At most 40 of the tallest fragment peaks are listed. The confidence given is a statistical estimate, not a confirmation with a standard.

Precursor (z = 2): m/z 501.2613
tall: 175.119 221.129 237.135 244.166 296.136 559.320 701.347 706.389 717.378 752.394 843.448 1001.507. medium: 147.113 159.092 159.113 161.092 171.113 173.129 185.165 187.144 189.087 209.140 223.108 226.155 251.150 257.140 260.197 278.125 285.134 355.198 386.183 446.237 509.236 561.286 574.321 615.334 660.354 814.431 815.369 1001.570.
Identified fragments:
m/z 175.119: y1+
m/z 446.237: y4+
m/z 559.320: y5+
m/z 706.389: y6+
m/z 843.448: y7+
m/z 296.136: b3+
m/z 278.125: b3-H2O+
Match: SAHFLGVDR (secure, 99%)
Modified residues: none
Monoisotopic mass: 1000.5090 Da
Error: -1.0 ppm
Explained intensity: 27%
Cleavages seen: 5 of 8
Source protein: rRNA methyltransferase 1, mitochondrial (Mrm1, Q99J25)
Organism: Mus musculus
Stretches of unproven order: S1-A2, G6-D8

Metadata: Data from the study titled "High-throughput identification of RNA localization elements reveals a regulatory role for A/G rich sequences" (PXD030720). Taxon: Mus musculus. Experimental condition: material: RNA pull-down eluate from differentiated neuronal cell lysate; extract: desthiobiotinylated RNA affinity purification. Enzymatic digestion was performed using trypsin. Instrument | Q Exactive HF. Fragments with a clear isotope pattern were recalculated as singly charged ions.